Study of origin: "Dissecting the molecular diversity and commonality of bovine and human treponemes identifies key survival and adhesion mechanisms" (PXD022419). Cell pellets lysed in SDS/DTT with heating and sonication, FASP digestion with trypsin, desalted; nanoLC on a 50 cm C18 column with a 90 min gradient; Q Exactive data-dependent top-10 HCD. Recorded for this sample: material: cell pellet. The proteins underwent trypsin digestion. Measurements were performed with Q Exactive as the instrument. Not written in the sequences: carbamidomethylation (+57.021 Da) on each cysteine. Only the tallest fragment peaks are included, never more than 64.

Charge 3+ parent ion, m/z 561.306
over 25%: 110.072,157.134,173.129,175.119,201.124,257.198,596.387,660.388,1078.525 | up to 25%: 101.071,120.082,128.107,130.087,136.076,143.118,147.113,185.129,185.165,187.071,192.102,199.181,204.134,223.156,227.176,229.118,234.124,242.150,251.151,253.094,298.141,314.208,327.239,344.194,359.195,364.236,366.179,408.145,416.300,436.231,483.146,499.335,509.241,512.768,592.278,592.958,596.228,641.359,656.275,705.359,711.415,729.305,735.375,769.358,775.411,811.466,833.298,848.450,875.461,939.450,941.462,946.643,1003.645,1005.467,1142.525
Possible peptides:
1) TVLILHDDDPM(ox)LKR (99%)
Calculated mass: 1680.8869 Da
Share of listed intensity explained: 49%
Bonds covered: 8 of 13
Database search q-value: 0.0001
Protein match: Large ribosomal subunit protein uL4 (rplD, A0A0B7H216)
Residues: 151-164
Precursor neutral mass: 1680.896 Da
Residues whose order the peaks leave open: T1-V2, P10-M11, L12-K13
Annotated peaks:
175.119 y(1)
416.300 y(3)
660.388 y(5)
775.411 y(6)
1005.467 y(8)
1142.525 y(9)
201.124 b(2)
314.208 b(3)
499.335 y(4)-CH4SO
596.387 y(5)-CH4SO
711.415 y(6)-CH4SO
1078.525 y(9)-CH4SO
173.129 a(2)
364.236 int(ILH)
366.179 int(LHD)
483.146 int(HDDD)
110.072 imm(H)
Probable second peptide in the scan: ALGIIM(ox)TGM(ox)GK [z=2] - y(1) 147.113, b(2) 185.129, y(2) 204.134, b(3) 242.150, y(5) 509.241, y(6) 656.275, y(7) 769.358